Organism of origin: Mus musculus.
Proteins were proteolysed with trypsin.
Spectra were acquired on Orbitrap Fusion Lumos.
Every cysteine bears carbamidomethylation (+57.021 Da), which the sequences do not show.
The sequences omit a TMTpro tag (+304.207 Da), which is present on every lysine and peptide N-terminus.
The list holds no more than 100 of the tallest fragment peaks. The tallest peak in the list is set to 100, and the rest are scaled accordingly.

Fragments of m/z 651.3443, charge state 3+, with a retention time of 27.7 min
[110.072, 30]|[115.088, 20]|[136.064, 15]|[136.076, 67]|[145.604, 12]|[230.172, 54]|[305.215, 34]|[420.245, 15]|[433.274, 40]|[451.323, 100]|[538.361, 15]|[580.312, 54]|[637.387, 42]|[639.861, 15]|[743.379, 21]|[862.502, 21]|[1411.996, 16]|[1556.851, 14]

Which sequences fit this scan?
QM[Oxidation]YM[Oxidation]SLPQGEK
Confidence: confident, 99%

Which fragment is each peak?
451.323 y1+, 136.076 imm(Y), 580.312 b2+, 637.387 y3+, 433.274 b1+, 305.215 whole tag, 743.379 b3+, 862.502 y5+

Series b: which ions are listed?
b1, b2 and b3.

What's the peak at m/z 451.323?
The ion y1+ gives the peak at m/z 451.323; it corresponds to the last residue (K), charge 1+.